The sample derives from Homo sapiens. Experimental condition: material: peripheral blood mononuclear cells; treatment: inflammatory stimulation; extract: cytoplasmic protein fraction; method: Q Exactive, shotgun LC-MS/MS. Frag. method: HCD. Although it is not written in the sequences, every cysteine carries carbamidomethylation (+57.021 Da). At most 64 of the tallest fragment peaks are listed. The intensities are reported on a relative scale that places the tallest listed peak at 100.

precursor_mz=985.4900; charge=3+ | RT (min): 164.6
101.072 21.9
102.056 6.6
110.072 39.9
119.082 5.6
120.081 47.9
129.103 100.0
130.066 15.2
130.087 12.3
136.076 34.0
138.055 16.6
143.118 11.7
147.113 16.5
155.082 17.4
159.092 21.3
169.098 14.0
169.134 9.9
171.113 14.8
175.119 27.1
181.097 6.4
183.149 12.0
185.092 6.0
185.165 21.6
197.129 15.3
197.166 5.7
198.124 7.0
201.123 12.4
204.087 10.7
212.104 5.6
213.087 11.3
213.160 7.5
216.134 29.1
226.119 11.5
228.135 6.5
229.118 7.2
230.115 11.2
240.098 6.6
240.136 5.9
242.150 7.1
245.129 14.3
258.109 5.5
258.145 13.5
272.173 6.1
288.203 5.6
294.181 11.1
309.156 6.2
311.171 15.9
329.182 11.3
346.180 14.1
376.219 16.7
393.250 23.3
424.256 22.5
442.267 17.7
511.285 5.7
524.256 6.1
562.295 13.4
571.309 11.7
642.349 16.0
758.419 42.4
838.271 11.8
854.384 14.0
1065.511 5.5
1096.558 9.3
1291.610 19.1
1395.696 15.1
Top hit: [Acetyl]-ASKLEAPFTQDDTLGLENSHPVWTQK (high, 90%)
Modifications: acetylation on the N-terminus; Molecular formula: C131H200N34O44; Mass error: +0.8 ppm; Protein: Transforming acidic coiled-coil-containing protein 3 (TACC3, Q9Y6A5); Position in protein: 75-100; Organism: Homo sapiens; Order taken from the database: A1-K3, P7-L14, G15-E17, N18-H20, P21-V22, T24-Q25
Peak labels:
- y1 +K, 147.113
- y3 +TQ, 376.219
- y4 +W, 562.295
- y6 +PV, 758.419
- y9 +NSH, 1096.558
- y12 +GLE, 1395.696
- b3 +[Acetyl]-ASK, 329.182
- b4 +L, 442.267
- b5 +E, 571.309
- b6 +A, 642.349
- y1-H2O, 129.103
- y1-NH3, 130.087
- y2-NH3, 258.145
- b3-H2O, 311.171
- b4-H2O, 424.256
- immonium Q, 101.072
- immonium E, 102.056
- immonium H, 110.072
- immonium F, 120.081
- immonium W, 159.092